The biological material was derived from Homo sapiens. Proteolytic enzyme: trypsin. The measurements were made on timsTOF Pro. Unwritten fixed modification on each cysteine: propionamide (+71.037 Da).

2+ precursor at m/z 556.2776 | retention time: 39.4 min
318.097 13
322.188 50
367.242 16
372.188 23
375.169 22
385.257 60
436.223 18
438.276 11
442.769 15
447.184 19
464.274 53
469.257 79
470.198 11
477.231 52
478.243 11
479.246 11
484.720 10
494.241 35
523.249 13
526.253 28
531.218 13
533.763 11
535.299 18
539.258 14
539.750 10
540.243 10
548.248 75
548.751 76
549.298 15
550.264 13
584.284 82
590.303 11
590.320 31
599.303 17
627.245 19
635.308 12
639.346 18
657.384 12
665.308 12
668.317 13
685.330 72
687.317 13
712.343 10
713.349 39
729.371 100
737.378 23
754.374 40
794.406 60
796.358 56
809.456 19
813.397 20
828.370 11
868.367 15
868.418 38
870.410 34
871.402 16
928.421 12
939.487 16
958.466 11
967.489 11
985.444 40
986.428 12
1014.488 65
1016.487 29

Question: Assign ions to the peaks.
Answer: 477.23: y4, 590.32: y5, 737.38: y6, 794.41: y7, 479.25: y8++, 1014.49: y9, 375.17: b4, 635.31: b6, 372.19: y3-H2O

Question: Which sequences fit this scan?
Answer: PGYGFLSENK
How sure: secure, 99%

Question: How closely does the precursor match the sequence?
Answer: Theoretical m/z = 556.2746, thus error = +5.5 ppm.